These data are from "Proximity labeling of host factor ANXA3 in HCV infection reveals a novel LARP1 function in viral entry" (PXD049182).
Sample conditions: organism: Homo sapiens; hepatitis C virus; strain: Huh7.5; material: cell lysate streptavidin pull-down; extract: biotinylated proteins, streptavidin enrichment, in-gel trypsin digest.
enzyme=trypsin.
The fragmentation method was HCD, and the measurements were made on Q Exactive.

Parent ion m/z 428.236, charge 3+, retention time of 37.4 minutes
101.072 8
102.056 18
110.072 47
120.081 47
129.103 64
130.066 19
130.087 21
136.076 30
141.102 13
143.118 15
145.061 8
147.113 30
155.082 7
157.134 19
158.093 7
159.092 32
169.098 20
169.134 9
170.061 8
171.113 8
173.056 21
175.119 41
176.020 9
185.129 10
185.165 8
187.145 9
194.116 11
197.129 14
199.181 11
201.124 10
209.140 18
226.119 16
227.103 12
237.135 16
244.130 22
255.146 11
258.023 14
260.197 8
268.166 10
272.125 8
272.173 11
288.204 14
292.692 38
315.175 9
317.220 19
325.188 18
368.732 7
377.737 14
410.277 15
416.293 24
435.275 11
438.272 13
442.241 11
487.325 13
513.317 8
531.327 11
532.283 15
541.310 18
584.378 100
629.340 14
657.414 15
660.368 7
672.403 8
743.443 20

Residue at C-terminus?
K, lysine.

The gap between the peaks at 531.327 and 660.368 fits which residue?
They sit 129.041 apart, and that matches glutamate (E) (residue mass 129.043).

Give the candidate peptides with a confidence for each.
HVISWEDLRK
Estimated probability: 99%

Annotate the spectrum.
129.103 is y1-H2O, 110.072 is Imm-H, 159.092 is Imm-W, 147.113 is y1, 130.087 is y1-NH3, 209.140 is a2, 102.056 is Imm-E, 237.135 is b2, 531.327 is y4, 513.317 is y4-H2O, 660.368 is y5